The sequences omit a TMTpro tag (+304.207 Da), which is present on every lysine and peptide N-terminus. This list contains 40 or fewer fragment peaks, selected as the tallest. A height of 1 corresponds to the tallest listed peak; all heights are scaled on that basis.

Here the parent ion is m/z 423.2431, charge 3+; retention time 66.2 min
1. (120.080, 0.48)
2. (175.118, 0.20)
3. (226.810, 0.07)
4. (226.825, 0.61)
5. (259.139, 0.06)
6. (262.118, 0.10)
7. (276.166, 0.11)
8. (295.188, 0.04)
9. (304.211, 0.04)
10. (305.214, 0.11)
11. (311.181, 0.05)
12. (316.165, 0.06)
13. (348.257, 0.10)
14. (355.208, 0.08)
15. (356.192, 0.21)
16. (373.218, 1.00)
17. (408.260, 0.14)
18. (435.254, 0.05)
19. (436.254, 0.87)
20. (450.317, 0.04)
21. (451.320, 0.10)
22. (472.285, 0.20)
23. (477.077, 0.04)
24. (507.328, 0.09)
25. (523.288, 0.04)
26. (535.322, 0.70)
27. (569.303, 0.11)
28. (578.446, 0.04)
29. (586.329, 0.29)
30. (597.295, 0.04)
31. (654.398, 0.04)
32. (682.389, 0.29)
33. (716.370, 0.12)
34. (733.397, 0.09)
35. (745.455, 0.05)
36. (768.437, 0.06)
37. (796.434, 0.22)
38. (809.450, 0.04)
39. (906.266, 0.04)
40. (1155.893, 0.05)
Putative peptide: MVFNVPTR
Estimated probability: 99%
Modified residues: only the fixed ones
Formula: C51[13C]7H95N13[15N]2O14S
Mass error: -0.4 ppm
Precursor neutral mass: 1266.707 Da
Peaks accounted for: {"y3": 373.22, "b1": 436.25, "b2": 535.32, "imm. F": 120.08, "b3": 682.39, "y5": 586.33, "b4": 796.43, "y3-NH3": 356.19, "y1": 175.12, "y4": 472.29, "a1": 408.26, "y6-NH3": 716.37, "tag ion": 305.21, "y2": 276.17, "y5-NH3": 569.30, "int(FN)": 262.12, "a2": 507.33, "y6": 733.40, "y3-H2O": 355.21, "y2-NH3": 259.14, "a4": 768.44, "a3": 654.40}

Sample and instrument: Proteins were subjected to digestion with trypsin. Instrument used: Orbitrap Fusion Lumos.